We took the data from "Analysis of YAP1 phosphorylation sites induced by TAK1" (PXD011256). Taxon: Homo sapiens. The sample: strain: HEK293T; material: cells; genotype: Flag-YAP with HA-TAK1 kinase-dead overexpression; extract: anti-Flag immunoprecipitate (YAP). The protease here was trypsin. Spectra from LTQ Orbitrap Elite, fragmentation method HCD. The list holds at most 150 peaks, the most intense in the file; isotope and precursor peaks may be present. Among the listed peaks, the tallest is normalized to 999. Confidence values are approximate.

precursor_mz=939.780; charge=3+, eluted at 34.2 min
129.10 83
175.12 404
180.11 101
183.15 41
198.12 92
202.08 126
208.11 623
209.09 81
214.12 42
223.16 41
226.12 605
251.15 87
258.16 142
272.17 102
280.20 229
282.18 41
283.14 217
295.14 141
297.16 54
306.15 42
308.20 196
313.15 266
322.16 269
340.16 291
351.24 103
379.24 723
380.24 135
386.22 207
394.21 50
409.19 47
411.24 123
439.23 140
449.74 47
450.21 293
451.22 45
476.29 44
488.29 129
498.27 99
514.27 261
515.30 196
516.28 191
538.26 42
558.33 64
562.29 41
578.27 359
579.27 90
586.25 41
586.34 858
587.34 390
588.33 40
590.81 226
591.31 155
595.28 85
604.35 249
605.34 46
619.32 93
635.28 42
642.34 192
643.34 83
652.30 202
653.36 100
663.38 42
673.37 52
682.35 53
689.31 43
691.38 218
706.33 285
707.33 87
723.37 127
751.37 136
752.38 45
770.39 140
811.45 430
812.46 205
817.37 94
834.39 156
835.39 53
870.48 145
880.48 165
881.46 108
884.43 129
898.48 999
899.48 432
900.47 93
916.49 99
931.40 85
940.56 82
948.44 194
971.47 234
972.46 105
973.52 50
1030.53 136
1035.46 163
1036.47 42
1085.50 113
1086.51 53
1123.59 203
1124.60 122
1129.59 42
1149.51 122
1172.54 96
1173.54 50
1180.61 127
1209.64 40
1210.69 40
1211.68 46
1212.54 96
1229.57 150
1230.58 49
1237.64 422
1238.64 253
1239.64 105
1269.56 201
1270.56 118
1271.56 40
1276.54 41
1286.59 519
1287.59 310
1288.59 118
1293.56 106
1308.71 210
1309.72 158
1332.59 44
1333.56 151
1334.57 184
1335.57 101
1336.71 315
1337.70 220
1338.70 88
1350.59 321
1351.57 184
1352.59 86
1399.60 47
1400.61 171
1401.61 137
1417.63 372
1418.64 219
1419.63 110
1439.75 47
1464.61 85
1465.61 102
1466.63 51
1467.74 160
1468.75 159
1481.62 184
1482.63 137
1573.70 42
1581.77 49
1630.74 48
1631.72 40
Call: QPPPLAPQS[-18.0106]PQGGVMGGSNSNQQQQM[+15.9949]R
Chance of being right: 80%
Measured neutral mass: 2816.318 Da
Assignments:
175.12 y1
198.12 a2
202.08 internal-SN
208.11 b2-18
209.09 b2-17
214.12 internal-GGV
226.12 b2
258.16 y2-64
282.18 internal-PLA
283.14 internal-PQG
295.14 internal-PQS[-18.0106]
297.16 internal-APQ
306.15 b3-17
308.20 internal-PPL
322.16 y2
340.16 internal-PQGG
379.24 internal-PPLA
380.24 internal-PPLA iso1
386.22 y3-64
409.19 y6-17^2
439.23 internal-PQGGV
450.21 y3
476.29 internal-PPPLA
514.27 y4-64
515.30 b5-18
516.28 b5-17
578.27 y4
579.27 y4 iso1
586.34 b6-18
587.34 b6-18 iso1
604.35 b6
642.34 y5-64
643.34 y5-64 iso1
689.31 y5-17
706.33 y5
707.33 y5 iso1
770.39 y6-64
811.45 b8-18
812.46 b8-18 iso1
817.37 y6-17
834.39 y6
835.39 y6 iso1
870.48 a9
880.48 b9-18
898.48 b9
899.48 b9 iso1
948.44 y7
971.47 y8-64
1085.50 y9-64
1086.51 y9-64 iso1
1123.59 b11
1124.60 b11 iso1
1149.51 y9
1172.54 y10-64
1173.54 y10-64 iso1
1180.61 b12
1209.64 a13
1229.57 y11-64
1230.58 y11-64 iso1
1237.64 b13
1238.64 b13 iso1
1239.64 b13 iso2
1276.54 y11-17
1286.59 y12-64
1287.59 y12-64 iso1
1288.59 y12-64 iso2
1293.56 y11
1308.71 a14
1309.72 a14 iso1
1332.59 y12-18
1333.56 y12-17
1334.57 y12-17 iso1
1335.57 y12-17 iso2
1336.71 b14
1337.70 b14 iso1
1338.70 b14 iso2
1350.59 y12
1417.63 y13-64
1418.64 y13-64 iso1
1419.63 y13-64 iso2
1439.75 a15
1464.61 y13-17
1465.61 y13-17 iso1
1467.74 b15
1468.75 b15 iso1
1481.62 y13
1482.63 y13 iso1
1630.74 y16-64